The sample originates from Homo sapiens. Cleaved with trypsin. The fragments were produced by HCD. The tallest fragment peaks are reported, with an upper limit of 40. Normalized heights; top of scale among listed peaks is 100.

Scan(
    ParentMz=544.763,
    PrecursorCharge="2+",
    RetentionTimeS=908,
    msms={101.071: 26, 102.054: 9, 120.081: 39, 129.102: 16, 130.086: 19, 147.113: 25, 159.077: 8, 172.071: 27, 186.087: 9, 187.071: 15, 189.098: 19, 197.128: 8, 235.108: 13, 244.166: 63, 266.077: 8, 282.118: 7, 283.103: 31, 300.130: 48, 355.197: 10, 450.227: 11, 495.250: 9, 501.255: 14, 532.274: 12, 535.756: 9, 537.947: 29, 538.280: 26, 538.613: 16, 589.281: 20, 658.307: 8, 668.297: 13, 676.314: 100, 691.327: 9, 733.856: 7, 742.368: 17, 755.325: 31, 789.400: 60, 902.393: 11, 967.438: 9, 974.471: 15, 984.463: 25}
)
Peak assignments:
101.07,Imm-Q
102.05,Imm-E
129.10,y1-H2O
130.09,y1-NH3
147.11,y1
172.07,b2
186.09,internal-GQ
244.17,y2
282.12,b3-H2O
283.10,b3-NH3
300.13,b3
355.20,y3-H2O
450.23,y8-H2O++
535.76,parent-H2O++
589.28,y5
658.31,y6-H2O
676.31,y6
789.40,y7
974.47,y9
Top hit: NGQISSEEPK (prob. 99%)
Chemical formula: C44H73N13O19
Calculated mass: 1087.5146 Da
Intensity explained: 60%
Cleavages seen: 7 of 9
Source protein: Caldesmon (CALD1, Q05682)
Location: 230-239
Species: Homo sapiens